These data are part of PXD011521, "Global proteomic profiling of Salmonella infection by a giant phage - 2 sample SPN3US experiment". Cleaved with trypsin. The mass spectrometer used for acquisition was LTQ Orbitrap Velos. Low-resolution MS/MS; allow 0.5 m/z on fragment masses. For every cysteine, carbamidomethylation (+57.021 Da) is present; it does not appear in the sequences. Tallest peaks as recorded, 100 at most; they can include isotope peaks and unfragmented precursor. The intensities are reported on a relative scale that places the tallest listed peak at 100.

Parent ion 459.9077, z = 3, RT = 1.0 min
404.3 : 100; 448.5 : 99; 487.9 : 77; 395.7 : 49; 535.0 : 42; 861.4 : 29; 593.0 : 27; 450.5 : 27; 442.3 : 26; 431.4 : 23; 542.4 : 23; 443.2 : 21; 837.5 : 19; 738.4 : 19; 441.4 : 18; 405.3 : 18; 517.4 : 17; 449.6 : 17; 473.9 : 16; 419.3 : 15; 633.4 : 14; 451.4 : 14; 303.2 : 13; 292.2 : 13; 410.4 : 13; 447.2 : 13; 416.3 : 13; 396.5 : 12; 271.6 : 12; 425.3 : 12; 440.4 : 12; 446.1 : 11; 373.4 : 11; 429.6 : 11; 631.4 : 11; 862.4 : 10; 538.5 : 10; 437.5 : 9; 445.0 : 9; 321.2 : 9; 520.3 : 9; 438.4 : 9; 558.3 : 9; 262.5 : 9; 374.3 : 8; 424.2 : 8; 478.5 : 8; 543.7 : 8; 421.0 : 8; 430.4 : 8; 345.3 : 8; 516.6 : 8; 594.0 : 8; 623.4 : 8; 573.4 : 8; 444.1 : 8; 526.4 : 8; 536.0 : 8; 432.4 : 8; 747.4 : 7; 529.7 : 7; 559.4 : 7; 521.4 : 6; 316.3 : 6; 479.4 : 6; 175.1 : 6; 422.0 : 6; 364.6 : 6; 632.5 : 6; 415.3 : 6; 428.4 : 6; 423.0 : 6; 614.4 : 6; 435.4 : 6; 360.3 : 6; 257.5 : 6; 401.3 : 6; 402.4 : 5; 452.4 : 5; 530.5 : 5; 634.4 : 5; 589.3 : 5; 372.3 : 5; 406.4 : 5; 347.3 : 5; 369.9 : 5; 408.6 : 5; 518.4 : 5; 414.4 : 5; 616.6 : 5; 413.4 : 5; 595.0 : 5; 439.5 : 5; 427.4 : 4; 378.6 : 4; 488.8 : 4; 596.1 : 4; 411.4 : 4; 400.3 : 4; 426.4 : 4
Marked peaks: y1 = 175.1, b2 = 292.2, y2 = 303.2, y5++ = 316.3, y6++ = 373.4, y3 = 404.3, b7++ = 431.4, b8++ = 487.9, y4 = 517.4, y4 iso1 = 518.4, b4 = 520.3, y9-H2O++ = 535.0, b9++ = 538.5, y5 = 631.4, b5 = 633.4, b5 iso1 = 634.4, b6 = 747.4, b7 = 861.4, b7 iso1 = 862.4
Interpretation: YQIDINNLTQR
Conf.: 0.99
Next best: none found
Modified residues: none
Elemental formula: C59H96N18O20
Calculated mass: 1376.7048 Da
Explained intensity: 32%
Measured neutral mass: 1376.701 Da
Stretches of unproven order: Y1-Q2, I3-D4